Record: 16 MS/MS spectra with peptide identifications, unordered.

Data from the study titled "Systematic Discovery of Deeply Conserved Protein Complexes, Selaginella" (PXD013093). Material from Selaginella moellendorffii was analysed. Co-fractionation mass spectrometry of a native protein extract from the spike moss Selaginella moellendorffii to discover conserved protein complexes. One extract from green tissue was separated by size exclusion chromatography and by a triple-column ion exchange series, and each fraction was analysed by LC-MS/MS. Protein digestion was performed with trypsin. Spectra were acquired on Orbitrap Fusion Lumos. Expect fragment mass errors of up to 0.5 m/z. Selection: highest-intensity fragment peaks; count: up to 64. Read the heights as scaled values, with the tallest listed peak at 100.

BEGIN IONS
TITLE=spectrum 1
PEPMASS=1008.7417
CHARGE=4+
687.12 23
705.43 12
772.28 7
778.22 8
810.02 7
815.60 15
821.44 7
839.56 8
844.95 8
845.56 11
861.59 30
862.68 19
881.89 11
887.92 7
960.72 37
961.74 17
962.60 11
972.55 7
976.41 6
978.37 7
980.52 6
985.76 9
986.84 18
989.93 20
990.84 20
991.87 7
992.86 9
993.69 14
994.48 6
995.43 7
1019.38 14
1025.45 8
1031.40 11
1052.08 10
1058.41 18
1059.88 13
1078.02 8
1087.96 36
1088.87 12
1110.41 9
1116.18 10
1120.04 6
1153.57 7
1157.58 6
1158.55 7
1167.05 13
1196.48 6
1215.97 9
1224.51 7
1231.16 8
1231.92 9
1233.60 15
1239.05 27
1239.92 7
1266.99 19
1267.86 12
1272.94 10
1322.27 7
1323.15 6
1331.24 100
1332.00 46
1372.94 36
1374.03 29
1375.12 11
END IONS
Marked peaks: 705.43 = y7; 861.59 = y9; 960.72 = y10; 1059.88 = y11; 1372.94 = y14; 687.12 = y14++; 986.84 = y20++; 1031.40 = b20++; 1087.96 = b21++; 1116.18 = b22++; 1167.05 = b23++; 1231.16 = b24++; 1266.99 = b25++; 1239.05 = b37+++; 862.68 = y9 M+1; 961.74 = y10 M+1; 1374.03 = y14 M+1
Proposed sequence: GVSTTLDGEETKQEAAKDEALGTEAQPDTVVGVEEGATAK [90%]

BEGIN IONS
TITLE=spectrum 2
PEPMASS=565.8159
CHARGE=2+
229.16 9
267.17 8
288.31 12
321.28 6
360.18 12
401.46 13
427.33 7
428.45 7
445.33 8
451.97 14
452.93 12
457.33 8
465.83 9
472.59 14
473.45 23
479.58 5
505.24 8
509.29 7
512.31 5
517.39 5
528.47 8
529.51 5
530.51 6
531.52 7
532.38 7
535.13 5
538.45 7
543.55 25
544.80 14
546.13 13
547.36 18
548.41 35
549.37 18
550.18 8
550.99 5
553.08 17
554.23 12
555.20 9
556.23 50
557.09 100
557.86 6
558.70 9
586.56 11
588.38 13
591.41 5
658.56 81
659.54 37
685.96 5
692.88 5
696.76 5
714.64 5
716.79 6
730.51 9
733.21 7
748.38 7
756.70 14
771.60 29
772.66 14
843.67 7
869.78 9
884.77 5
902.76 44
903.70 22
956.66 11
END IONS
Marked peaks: 288.31 = y2; 401.46 = y3; 472.59 = y4; 543.55 = y5; 658.56 = y6; 771.60 = y7; 902.76 = y8; 451.97 = y8++; 229.16 = b2; 360.18 = b3; 473.45 = b4; 588.38 = b5; 730.51 = b7; 843.67 = b8; 956.66 = b9; 445.33 = a4; 557.09 = precursor-H2O++; 772.66 = y7 M+1; 903.70 = y8 M+1
Proposed sequence: LDMLDAALLR [99%]

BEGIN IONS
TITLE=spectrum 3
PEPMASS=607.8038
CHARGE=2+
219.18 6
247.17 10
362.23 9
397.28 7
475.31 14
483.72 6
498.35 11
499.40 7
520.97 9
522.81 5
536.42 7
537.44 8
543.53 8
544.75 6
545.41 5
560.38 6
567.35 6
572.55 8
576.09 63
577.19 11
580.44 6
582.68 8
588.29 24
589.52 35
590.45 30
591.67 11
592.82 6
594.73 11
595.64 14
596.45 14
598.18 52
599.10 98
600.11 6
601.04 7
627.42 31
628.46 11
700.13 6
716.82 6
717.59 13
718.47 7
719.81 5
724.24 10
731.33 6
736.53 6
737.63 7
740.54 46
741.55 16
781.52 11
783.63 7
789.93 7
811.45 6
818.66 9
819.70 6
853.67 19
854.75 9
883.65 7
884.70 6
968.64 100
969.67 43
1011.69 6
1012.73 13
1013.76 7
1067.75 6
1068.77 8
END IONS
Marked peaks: 397.28 = y3; 498.35 = y4; 627.42 = y5; 740.54 = y6; 853.67 = y7; 968.64 = y8; 1067.75 = y9; 247.17 = b2; 362.23 = b3; 475.31 = b4; 588.29 = b5; 717.59 = b6; 818.66 = b7; 1068.77 = b9; 219.18 = a2; 560.38 = a5; 599.10 = precursor-H2O++; 628.46 = y5 M+1; 718.47 = b6 M+1; 741.55 = y6 M+1; 854.75 = y7 M+1; 969.67 = y8 M+1
Proposed sequence: M[+15.9949]VDLLETYSK [99%]

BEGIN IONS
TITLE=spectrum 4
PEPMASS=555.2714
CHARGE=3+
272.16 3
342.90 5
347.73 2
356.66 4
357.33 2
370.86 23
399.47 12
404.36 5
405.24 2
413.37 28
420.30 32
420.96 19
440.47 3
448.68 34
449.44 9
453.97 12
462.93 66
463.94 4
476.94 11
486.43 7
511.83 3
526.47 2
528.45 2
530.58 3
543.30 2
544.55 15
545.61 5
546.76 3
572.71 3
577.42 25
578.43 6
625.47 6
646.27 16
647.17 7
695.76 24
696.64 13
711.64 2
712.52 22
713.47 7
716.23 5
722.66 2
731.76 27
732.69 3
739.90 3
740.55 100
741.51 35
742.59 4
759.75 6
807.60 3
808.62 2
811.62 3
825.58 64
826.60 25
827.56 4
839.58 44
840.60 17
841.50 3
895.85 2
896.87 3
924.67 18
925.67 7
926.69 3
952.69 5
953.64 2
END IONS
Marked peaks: 577.42 = y5; 740.55 = y6; 370.86 = y6++; 839.58 = y7; 420.30 = y7++; 952.69 = y8; 476.94 = y8++; 731.76 = y13++; 528.45 = b5; 712.52 = b7; 825.58 = b8; 413.37 = b8++; 924.67 = b9; 462.93 = b9++; 544.55 = b10++; 453.97 = b9-H2O++; 578.43 = y5 M+1; 713.47 = b7 M+1; 741.51 = y6 M+1; 826.60 = b8 M+1; 840.60 = y7 M+1; 925.67 = b9 M+1; 953.64 = y8 M+1
Proposed sequence: DSGMHALIVYDDLSK [99%]

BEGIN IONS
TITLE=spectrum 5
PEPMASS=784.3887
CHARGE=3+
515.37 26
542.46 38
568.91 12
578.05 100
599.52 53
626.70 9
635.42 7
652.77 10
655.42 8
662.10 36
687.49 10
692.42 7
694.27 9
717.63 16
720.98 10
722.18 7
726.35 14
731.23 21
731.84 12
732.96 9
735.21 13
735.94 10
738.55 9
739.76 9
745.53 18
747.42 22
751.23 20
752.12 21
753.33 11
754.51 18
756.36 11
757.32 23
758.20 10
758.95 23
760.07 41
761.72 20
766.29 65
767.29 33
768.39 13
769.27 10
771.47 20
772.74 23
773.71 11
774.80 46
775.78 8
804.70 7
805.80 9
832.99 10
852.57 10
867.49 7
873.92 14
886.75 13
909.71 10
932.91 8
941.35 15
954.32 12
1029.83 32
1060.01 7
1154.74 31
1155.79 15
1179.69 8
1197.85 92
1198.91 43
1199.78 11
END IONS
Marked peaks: 804.70 = y7; 1029.83 = y9; 1197.85 = y11; 599.52 = y11++; 542.46 = b10++; 1154.74 = b11; 578.05 = b11++; 662.10 = b13++; 774.80 = b15++; 1060.01 = b20++; 1179.69 = y11-H2O; 738.55 = b7-NH3; 867.49 = b8-NH3; 1155.79 = b11 M+1; 1198.91 = y11 M+1
Proposed sequence: RSPGEVEEQAAPAPQIEEQASK [90%]

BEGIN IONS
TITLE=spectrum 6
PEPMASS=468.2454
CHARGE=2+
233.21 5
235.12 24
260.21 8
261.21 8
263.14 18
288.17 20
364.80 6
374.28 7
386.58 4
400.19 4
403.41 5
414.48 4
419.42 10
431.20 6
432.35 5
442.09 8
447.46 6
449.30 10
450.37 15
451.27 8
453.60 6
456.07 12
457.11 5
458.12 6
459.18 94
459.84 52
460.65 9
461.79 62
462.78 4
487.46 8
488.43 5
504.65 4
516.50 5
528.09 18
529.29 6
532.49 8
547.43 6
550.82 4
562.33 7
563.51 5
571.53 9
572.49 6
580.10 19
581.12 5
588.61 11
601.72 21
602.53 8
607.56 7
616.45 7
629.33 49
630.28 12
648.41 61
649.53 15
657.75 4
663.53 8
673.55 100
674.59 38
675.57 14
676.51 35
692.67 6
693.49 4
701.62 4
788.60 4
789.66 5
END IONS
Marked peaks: 374.28 = y3; 487.46 = y4; 616.45 = y5; 673.55 = y6; 263.14 = b2; 449.30 = b4; 562.33 = b5; 789.66 = b7; 431.20 = b4-H2O; 235.12 = a2; 459.18 = precursor-H2O++; 674.59 = y6 M+1
Proposed sequence: DFGELINK [99%]

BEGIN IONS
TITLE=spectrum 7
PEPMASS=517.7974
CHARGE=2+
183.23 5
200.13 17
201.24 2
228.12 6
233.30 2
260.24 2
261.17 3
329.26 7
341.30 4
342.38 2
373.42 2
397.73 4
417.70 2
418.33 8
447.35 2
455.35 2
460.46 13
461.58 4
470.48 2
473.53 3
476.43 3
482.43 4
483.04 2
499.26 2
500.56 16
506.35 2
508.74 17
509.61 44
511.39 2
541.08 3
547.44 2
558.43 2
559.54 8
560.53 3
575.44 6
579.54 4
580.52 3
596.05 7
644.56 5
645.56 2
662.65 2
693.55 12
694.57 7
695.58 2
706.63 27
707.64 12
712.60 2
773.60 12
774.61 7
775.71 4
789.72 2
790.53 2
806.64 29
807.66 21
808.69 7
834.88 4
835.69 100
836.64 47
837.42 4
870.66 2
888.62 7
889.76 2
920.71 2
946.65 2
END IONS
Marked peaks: 260.24 = y2; 373.42 = y3; 460.46 = y4; 559.54 = y5; 706.63 = y6; 835.69 = y7; 482.43 = y8++; 200.13 = b2; 329.26 = b3; 476.43 = b4; 575.44 = b5; 888.62 = b8; 946.65 = y8-NH3; 183.23 = b2-NH3; 558.43 = b5-NH3; 870.66 = b8-H2O; 508.74 = precursor-H2O++; 461.58 = y4 M+1; 560.53 = y5 M+1; 707.64 = y6 M+1; 836.64 = y7 M+1; 889.76 = b8 M+1
Proposed sequence: AQEFVSLLK [99%]

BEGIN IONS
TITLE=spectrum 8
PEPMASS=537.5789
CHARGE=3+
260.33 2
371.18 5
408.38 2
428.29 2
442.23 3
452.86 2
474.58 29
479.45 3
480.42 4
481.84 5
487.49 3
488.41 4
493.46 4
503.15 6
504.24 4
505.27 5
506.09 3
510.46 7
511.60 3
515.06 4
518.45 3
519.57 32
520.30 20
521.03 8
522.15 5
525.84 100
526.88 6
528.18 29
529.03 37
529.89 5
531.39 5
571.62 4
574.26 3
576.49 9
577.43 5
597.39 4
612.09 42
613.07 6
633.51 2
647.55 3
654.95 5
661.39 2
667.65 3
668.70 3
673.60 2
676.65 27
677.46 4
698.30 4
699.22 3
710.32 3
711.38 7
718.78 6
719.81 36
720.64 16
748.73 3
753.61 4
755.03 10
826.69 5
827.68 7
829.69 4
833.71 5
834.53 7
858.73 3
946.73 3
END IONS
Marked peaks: 574.26 = y5; 661.39 = y6; 576.49 = y10++; 612.09 = y11++; 676.65 = y12++; 719.81 = y13++; 519.57 = b10++; 474.58 = y13-H2O+++ or y13-NH3+++
Proposed sequence: DGSEAM[+15.9949]EVDSAVEKK [99%]

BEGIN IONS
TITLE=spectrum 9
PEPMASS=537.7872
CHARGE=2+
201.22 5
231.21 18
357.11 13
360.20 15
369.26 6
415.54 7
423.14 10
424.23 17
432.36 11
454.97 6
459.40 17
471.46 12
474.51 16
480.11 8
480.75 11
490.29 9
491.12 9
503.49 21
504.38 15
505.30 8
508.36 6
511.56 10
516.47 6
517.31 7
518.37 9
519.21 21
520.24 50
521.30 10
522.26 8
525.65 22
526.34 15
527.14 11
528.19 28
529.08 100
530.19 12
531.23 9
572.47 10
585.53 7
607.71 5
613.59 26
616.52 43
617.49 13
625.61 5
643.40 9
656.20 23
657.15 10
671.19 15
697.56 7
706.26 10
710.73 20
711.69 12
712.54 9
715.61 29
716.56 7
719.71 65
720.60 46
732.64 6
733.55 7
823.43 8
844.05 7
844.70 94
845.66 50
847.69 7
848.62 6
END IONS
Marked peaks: 432.36 = y4; 503.49 = y5; 616.52 = y6; 715.61 = y7; 844.70 = y8; 423.14 = y8++; 231.21 = b2; 360.20 = b3; 459.40 = b4; 572.47 = b5; 643.40 = b6; 201.22 = y2-NH3; 697.56 = y7-H2O; 625.61 = b6-H2O; 529.08 = precursor-H2O++; 617.49 = y6 M+1; 716.56 = y7 M+1; 845.66 = y8 M+1
Proposed sequence: TEEVLADVAK [98%]

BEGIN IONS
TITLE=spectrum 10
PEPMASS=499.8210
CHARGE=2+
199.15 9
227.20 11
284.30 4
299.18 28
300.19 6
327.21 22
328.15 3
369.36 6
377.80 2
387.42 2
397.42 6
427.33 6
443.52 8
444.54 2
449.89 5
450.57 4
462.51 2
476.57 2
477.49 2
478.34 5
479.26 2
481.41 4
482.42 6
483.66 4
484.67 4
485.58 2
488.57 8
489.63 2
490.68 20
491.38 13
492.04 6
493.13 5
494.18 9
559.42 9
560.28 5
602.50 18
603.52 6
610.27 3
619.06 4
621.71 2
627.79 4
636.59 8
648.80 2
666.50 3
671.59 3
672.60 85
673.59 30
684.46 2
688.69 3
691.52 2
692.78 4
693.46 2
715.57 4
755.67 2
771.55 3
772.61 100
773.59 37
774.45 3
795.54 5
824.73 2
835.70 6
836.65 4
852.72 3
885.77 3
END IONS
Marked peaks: 387.42 = y3; 602.50 = y5; 715.57 = y6; 772.61 = y7; 227.20 = b2; 284.30 = b3; 397.42 = b4; 824.73 = b8; 603.52 = y5 M+1; 773.59 = y7 M+1
Proposed sequence: LLGLNTLVR [99%]

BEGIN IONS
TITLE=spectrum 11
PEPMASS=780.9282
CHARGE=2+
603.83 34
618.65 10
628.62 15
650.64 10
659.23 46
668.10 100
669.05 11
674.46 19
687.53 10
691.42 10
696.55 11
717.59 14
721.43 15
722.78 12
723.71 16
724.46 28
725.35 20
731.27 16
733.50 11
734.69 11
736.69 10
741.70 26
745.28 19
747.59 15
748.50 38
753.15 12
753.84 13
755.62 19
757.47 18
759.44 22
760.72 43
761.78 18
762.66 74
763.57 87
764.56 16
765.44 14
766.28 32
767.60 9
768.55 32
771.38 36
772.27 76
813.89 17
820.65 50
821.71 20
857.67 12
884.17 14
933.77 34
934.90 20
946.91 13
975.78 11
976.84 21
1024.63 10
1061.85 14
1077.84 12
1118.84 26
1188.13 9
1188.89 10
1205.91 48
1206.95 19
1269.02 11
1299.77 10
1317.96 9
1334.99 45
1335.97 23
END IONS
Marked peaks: 733.50 = y6; 820.65 = y7; 933.77 = y8; 1061.85 = y9; 1118.84 = y10; 1205.91 = y11; 1334.99 = y12; 668.10 = y12++; 628.62 = b6; 741.70 = b7; 723.71 = b7-H2O; 772.27 = precursor-H2O++; 821.71 = y7 M+1; 934.90 = y8 M+1; 1206.95 = y11 M+1; 1335.97 = y12 M+1
Proposed sequence: LIESGQISEETVKK [99%]

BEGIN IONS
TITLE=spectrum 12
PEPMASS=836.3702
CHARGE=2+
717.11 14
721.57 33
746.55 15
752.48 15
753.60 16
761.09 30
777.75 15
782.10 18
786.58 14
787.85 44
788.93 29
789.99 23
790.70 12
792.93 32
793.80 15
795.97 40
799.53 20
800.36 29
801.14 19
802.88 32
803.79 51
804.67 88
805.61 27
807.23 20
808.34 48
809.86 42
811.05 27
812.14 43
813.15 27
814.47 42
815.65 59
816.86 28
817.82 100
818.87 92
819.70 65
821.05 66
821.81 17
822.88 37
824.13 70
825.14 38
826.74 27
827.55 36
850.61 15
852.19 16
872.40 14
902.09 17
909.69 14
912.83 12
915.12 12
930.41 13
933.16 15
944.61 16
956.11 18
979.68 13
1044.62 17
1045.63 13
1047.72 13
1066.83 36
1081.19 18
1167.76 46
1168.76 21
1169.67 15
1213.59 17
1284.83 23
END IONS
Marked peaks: 721.57 = y6; 850.61 = y7; 979.68 = y8; 1066.83 = y9; 1167.76 = y10; 792.93 = y14++; 1213.59 = b11; 1284.83 = b12; 827.55 = precursor-H2O++; 1168.76 = y10 M+1
Proposed sequence: SSSNETSEEFDAQIK [99%]

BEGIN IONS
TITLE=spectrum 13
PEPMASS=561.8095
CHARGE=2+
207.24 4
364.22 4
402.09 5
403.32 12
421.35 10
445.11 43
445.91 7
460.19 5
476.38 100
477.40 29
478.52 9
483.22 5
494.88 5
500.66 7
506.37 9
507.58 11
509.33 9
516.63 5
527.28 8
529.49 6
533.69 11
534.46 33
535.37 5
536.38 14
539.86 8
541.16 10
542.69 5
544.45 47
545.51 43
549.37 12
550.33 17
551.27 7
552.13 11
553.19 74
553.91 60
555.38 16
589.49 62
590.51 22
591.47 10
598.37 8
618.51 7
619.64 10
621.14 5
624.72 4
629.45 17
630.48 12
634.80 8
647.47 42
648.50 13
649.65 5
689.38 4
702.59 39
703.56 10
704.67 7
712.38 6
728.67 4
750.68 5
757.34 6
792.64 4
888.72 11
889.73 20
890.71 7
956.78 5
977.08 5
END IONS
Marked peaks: 476.38 = y4; 589.49 = y5; 702.59 = y6; 888.72 = y7; 445.11 = y7++; 421.35 = b3; 534.46 = b4; 647.47 = b5; 403.32 = b3-H2O; 629.45 = b5-H2O; 207.24 = a2; 506.37 = a4; 553.19 = precursor-H2O++; 477.40 = y4 M+1; 535.37 = b4 M+1; 590.51 = y5 M+1; 648.50 = b5 M+1; 703.56 = y6 M+1
Proposed sequence: FSWILPGFR [98%]

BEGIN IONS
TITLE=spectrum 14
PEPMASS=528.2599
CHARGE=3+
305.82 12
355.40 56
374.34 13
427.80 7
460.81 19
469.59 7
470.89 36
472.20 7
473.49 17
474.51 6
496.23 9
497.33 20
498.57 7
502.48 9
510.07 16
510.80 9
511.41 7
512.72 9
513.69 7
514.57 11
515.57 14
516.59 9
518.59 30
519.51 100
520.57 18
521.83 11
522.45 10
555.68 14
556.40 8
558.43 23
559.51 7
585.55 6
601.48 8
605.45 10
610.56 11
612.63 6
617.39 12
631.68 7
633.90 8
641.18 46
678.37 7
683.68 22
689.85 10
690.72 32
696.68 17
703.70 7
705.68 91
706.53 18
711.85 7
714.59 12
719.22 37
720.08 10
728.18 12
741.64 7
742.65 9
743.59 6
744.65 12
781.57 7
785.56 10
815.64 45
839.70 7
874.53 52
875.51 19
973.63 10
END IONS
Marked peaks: 374.34 = y4; 473.49 = y5; 610.56 = y6; 305.82 = y6++; 355.40 = y7++; 612.63 = y11++; 641.18 = y12++; 705.68 = y13++; 470.89 = y13+++; 874.53 = b7; 973.63 = b8; 605.45 = b10++; 633.90 = b11++; 683.68 = b12++; 719.22 = b13++; 555.68 = y10++ or b9++; 522.45 = precursor-H2O+++; 474.51 = y5 M+1; 875.51 = b7 M+1
Proposed sequence: [+42.0106]-MEGNREDVHVGVAK [99%]

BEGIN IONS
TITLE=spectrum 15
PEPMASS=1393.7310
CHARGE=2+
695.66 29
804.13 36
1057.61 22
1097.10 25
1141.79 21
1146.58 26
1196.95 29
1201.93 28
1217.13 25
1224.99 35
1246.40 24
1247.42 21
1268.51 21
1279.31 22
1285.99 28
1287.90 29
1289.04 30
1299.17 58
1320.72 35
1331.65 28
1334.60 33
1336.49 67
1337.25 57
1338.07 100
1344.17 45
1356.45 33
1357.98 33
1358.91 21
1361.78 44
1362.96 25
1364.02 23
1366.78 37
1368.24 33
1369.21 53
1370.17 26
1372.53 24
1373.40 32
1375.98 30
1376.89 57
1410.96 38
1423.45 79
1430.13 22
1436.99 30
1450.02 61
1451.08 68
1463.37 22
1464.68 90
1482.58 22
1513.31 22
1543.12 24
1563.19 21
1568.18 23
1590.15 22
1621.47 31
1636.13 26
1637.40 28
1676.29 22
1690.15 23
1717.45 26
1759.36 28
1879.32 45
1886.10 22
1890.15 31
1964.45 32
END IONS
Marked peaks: 1450.02 = y12; 1563.19 = y13; 1676.29 = y14; 695.66 = b6; 1224.99 = b11; 1338.07 = b12; 1451.08 = b13; 1636.13 = b15; 1196.95 = a11
Proposed sequence: VNIRPDEISSIILGQIEQYDQEVK [90%]

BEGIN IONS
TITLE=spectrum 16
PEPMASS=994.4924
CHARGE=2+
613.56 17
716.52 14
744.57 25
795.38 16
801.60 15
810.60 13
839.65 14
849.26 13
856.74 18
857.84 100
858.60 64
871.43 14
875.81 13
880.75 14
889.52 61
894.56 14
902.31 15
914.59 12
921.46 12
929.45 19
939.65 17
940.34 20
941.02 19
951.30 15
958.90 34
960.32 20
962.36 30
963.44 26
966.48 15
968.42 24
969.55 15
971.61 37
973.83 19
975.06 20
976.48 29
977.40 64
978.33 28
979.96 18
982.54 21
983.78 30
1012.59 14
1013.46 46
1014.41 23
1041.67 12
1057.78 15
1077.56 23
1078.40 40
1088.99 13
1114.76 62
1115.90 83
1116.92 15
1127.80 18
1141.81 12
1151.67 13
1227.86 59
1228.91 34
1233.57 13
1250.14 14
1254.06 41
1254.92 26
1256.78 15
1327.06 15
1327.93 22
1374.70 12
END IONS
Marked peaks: 801.60 = y7; 929.45 = y8; 1057.78 = y9; 1114.76 = y10; 1227.86 = y11; 856.74 = b8-H2O; 914.59 = b9-NH3; 1041.67 = b10-H2O; 744.57 = y6 or b7-NH3; 1228.91 = y11 M+1
Proposed sequence: TVENFAVLGQQGYYDGVK [90%]